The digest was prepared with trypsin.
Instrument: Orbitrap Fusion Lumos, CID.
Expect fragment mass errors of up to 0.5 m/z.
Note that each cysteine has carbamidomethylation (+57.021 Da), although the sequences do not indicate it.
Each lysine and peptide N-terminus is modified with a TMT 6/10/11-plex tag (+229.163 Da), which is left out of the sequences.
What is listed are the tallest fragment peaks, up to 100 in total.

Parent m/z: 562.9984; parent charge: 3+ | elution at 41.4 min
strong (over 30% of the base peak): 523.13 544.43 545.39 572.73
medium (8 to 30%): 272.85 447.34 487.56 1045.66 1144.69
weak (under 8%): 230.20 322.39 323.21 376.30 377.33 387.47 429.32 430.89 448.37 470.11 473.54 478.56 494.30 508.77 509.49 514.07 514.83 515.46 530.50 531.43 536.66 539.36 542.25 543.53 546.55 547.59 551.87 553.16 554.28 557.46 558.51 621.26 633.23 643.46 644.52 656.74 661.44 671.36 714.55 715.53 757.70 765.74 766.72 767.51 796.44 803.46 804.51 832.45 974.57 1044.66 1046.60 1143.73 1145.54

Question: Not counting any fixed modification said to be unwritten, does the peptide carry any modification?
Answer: No modifications to list.

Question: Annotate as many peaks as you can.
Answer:
  376.30 y_1
  447.34 y_2
  544.43 y_3
  272.85 y_3++
  643.46 y_4
  322.39 y_4++
  714.55 y_5
  387.47 b_4++
  430.89 b_5++
  487.56 b_6++
  1044.66 b_7
  523.13 b_7++
  1143.73 b_8
  572.73 b_8++
  377.33 y_1 isotope
  448.37 y_2 isotope

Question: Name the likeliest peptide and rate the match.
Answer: REEESLAVPAK [0.99]

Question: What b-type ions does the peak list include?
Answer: b4, b5, b6, b7 and b8.

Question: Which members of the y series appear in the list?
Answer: y1, y2, y3, y4 and y5.

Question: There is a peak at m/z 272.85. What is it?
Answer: mz=272.85; ion=y_3++; description=the last 3 residues (PAK), charge 2+